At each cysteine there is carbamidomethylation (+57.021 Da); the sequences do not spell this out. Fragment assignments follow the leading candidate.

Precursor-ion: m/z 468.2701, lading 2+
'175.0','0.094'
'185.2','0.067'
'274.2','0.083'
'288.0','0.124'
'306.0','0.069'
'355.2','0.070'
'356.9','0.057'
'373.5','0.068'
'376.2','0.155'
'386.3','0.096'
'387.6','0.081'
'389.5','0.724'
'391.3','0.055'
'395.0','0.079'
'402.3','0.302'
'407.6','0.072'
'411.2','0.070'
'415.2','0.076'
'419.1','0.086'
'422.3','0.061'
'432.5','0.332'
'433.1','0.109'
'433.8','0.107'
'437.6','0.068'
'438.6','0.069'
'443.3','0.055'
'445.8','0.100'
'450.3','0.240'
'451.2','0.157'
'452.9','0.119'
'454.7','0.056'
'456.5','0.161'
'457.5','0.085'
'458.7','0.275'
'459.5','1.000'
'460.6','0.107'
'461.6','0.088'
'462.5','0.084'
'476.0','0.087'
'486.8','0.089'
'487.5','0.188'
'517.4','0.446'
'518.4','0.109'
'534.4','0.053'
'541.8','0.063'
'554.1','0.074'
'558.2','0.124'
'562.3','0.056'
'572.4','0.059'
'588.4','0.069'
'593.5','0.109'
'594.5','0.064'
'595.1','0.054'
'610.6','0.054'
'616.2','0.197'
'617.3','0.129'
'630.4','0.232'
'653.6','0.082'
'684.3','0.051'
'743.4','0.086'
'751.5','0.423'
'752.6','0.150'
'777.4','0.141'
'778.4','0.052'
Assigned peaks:
  175.0 y1
  288.0 y2 or b3-18
  306.0 b3
  389.5 y3
  459.5 parent-18^2
  630.4 y5
  684.3 y6-17
  743.4 b7-18
Sequence: YAAKITP(ox)R [likely]
Observed mass: 934.526 Da

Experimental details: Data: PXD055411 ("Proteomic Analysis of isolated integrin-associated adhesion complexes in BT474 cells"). The sample was obtained from Homo sapiens. Conditions of this sample: strain: BT474; material: isolated integrin-associated adhesion complexes. Which instrument? LTQ FT. Fragment tolerance: 0.5 m/z.